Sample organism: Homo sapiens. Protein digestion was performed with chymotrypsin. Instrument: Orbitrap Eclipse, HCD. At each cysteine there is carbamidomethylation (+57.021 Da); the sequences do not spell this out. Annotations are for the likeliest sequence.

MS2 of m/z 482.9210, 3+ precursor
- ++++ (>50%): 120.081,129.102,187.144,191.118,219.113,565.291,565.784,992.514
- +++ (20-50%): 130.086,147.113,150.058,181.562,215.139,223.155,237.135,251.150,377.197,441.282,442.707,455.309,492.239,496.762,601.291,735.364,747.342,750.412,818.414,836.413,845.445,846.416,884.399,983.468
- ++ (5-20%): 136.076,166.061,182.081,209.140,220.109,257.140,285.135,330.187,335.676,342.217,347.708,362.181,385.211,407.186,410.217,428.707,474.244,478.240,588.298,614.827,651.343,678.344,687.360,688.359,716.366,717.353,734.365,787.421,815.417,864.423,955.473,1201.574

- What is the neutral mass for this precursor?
  That works out to 1445.741 Da: (m/z − 1.00728) × 3.

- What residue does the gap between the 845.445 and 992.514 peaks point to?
  Subtraction gives 147.069, which matches the residue mass of phenylalanine (F) (147.068).

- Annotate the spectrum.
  {"147.113": "y1 +K", "845.445": "y8", "992.514": "y9 +F", "496.762": "y9++", "565.291": "y10++ +H", "377.197": "y10+++", "614.827": "y11++ +V", "410.217": "y11+++", "688.359": "y12++ +F", "219.113": "b2 +AF", "1201.574": "b11", "601.291": "b11++", "129.102": "y1-H2O", "130.086": "y1-NH3", "191.118": "a2", "120.081": "imm. F"}

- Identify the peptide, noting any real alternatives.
  AFVHFEDRGAAVK 99%